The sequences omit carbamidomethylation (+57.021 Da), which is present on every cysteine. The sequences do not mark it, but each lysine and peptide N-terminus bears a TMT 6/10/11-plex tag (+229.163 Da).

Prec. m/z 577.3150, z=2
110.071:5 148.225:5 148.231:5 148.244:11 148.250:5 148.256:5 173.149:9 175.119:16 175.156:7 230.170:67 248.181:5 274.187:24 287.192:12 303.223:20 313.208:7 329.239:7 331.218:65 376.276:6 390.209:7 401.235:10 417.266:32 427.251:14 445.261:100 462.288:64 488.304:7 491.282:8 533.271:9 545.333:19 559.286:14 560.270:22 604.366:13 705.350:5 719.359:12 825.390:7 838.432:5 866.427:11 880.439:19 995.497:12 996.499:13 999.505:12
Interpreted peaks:
175.119: y1
230.170: intact tag
329.239: b1
719.359: b4
825.390: y6
838.432: a5
866.427: b5
Suggested sequence: VETCFLR
Certainty: 90%
Error: -0.8 ppm; Explained intensity: 18%; Bond coverage: 4 of 6; From protein: Fibrillin 1 (FBN1, A0ABI7XLN5); Measured neutral mass: 1152.615 Da; Residues the ladder does not order: E2-C4

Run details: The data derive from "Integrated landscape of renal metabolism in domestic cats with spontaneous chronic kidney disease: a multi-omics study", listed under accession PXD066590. Sample source (organism): Felis catus. Sample details: material: kidney medulla. The protease used was trypsin. Recorded on Orbitrap Fusion Lumos.